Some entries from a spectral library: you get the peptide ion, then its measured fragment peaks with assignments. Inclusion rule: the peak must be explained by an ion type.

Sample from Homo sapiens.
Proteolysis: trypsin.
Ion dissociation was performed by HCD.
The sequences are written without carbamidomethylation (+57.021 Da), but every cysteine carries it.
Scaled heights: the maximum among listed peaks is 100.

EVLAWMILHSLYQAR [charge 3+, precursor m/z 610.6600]
136.075(21) (imm Y),157.134(12) (int(LA-28)),159.091(41) (imm W)
175.119(28) (y1),185.128(6) (int(LA)),201.123(80) (a2)
211.107(14) (b2-18),217.136(14) (int(MI-28)),223.155(5) (int(LH-28))
225.097(5) (int(HS)),229.117(34) (b2),230.128(4) (int(AW-28))
245.131(12) (int(MI)),251.149(16) (int(LH)),258.123(26) (int(AW))
290.132(12) (int(WM-28)),318.126(24) (int(WM)),324.192(35) (b3-18)
342.202(6) (b3),371.207(15) (int(LAW)),389.163(17) (int(AWM))
395.228(5) (b4-18),428.723(19) (y7-18^2),431.211(16) (int(WMI))
437.728(33) (y7^2),485.268(5) (y8-18^2),494.270(17) (y8^2)
502.249(12) (int(LAWM)),537.278(17) (y4),550.815(12) (y9^2)
616.333(31) (y10^2),638.339(4) (b11-18^2),650.364(30) (y5)
700.861(11) (y11-17^2),709.373(25) (y11^2),737.394(88) (y6)
744.890(11) (y12^2),745.393(15) (y12^2 M+1),801.438(12) (y13^2)
857.434(5) (y7-17),874.451(100) (y7),987.536(69) (y8)
1100.611(31) (y9),1231.671(12) (y10)
Confidence: 99%

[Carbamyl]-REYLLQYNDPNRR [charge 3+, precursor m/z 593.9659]
136.076(13) (imm Y),158.092(2) (y1-17),175.119(17) (y1)
200.114(2) (b1),242.150(2) (int(LQ)),263.148(8) (y4-17^2)
271.661(100) (y4^2),312.129(3) (b2-17),428.237(3) (y3-17)
467.729(2) (y7^2),475.190(3) (b3-17),492.219(3) (b3)
525.289(12) (y4-17),531.757(2) (y8^2),542.317(7) (y4)
562.286(2) (b8^2),605.304(11) (b4),640.312(3) (y5-17)
644.844(4) (y10^2),718.388(9) (b5),726.370(6) (y11^2)
754.358(4) (y6-17),790.893(6) (y12^2),829.423(3) (b6-17)
846.443(4) (b6),917.417(4) (y7-17),1045.487(2) (y8-17)
1221.551(15) (b9-17),1238.579(17) (b9)
Confidence: 99%

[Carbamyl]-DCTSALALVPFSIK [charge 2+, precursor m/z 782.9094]
147.113(7) (y1),159.040(6) (b1),169.133(3) (int(VP-28))
185.129(4) (int(AL)),197.129(4) (int(VP)),201.123(4) (int(SI))
217.133(4) (int(PF-28)),245.128(6) (int(PF)),260.196(3) (y2)
314.150(6) (int(PFS-18)),319.071(16) (b2),332.160(11) (int(PFS))
347.230(11) (y3),402.108(4) (b3-18),420.118(13) (b3)
445.244(4) (int(PFSI)),489.139(22) (b4-18),494.298(3) (y4)
507.150(4) (b4),560.177(43) (b5-18),578.189(15) (b5)
591.350(100) (y5),690.420(31) (y6),691.271(19) (b6)
762.308(13) (b7),803.504(22) (y7),874.540(41) (y8)
987.630(25) (y9),1058.662(13) (y10),1145.697(10) (y11)
1246.739(5) (y12)
Confidence: 90%